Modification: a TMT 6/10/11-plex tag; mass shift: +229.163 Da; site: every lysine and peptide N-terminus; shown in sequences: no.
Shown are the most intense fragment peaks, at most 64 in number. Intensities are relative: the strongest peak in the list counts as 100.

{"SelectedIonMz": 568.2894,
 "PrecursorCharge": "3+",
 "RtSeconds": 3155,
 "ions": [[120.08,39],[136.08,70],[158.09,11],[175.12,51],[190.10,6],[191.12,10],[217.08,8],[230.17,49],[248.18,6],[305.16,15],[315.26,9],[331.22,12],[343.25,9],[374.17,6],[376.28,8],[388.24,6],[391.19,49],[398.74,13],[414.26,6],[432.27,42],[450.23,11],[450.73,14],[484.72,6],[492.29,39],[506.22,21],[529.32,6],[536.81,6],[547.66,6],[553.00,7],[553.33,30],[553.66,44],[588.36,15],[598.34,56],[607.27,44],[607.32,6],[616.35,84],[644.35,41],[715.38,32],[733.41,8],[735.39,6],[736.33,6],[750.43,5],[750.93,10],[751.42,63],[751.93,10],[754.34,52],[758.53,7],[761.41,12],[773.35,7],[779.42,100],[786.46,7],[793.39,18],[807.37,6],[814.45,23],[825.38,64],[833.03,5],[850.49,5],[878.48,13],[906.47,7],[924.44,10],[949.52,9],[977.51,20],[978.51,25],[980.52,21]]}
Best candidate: TTPSYVAFTDSER, 0.99
Theoretical neutral mass: 1701.8413 Da | Intensity explained: 64%
Interpreted peaks: [(120.08, "imm. F"), (136.08, "imm. Y"), (158.09, "y1-NH3"), (175.12, "y1"), (217.08, "int. TD"), (230.17, "cleaved tag"), (331.22, "b1"), (374.17, "y3-NH3"), (391.19, "y3"), (414.26, "b2-H2O"), (432.27, "b2"), (506.22, "y4"), (529.32, "b3"), (588.36, "a4"), (598.34, "b4-H2O"), (607.27, "y5"), (616.35, "b4"), (736.33, "y6-H2O"), (751.42, "a5"), (754.34, "y6"), (761.41, "b5-H2O"), (779.42, "b5"), (807.37, "y7-H2O"), (825.38, "y7"), (850.49, "a6"), (878.48, "b6"), (924.44, "y8"), (949.52, "b7")]

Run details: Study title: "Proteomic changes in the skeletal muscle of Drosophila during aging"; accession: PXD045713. The sample is from Drosophila melanogaster. Sample details: run type: fraction series; strain: w1118; material: thorax (skeletal muscle), male; mixed conditions: age 1 week and 8 weeks; fraction: 13. Peptides were produced with trypsin as the protease. Instrument used: Orbitrap Fusion. Fragmentation used: HCD.